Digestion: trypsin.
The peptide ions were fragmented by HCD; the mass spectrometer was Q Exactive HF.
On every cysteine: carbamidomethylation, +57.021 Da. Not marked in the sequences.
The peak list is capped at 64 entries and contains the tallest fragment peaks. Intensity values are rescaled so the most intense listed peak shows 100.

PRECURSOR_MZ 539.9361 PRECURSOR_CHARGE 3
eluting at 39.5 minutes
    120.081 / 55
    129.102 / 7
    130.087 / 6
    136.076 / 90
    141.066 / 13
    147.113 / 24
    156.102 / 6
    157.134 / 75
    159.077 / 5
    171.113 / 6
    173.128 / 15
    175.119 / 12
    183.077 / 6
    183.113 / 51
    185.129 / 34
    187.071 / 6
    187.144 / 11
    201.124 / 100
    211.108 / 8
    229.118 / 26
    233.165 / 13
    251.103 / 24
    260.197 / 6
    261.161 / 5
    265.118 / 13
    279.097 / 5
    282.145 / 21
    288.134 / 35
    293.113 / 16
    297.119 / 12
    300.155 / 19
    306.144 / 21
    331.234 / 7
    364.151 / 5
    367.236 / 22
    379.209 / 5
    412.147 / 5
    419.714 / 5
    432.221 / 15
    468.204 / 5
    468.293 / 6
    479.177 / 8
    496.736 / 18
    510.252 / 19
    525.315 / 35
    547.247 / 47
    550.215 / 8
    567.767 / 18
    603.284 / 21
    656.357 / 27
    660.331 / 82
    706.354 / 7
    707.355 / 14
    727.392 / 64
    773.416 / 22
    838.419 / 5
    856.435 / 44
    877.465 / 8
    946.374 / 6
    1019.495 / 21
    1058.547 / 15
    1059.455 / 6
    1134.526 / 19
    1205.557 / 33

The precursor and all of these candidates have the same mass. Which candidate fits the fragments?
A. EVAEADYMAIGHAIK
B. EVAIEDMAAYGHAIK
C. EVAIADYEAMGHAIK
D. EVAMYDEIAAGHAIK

Selected: C, EVAIADYEAMGHAIK. A count of matched b and y ions gives 7 for A, 9 for B, 16 for C and 7 for D.

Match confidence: 99%
Matched peaks: y1-H2O 129.102 | y1-NH3 130.087 | imm(Y) 136.076 | y1 147.113 | internal AI-CO 157.134 | internal AD-CO 159.077 | internal VA 171.113 | internal AI 185.129 | internal AD 187.071 | a2 201.124 | b2-H2O 211.108 | b2 229.118 | internal DY-CO 251.103 | y2 260.197 | internal YE-CO 265.118 | internal DY 279.097 | b3-H2O 282.145 | internal YE 293.113 | b3 300.155 | y3 331.234 | internal YEA 364.151 | internal GHAI 379.209 | y8-H2O(2+) 419.714 | y4 468.293 | internal ADYE 479.177 | y9(2+) 510.252 | y5 525.315 | y10(2+) 567.767 | y11(2+) 603.284 | y6 656.357 | y7 727.392 | y8-H2O 838.419 | y8 856.435 | y9 1019.495 | y10 1134.526 | y11 1205.557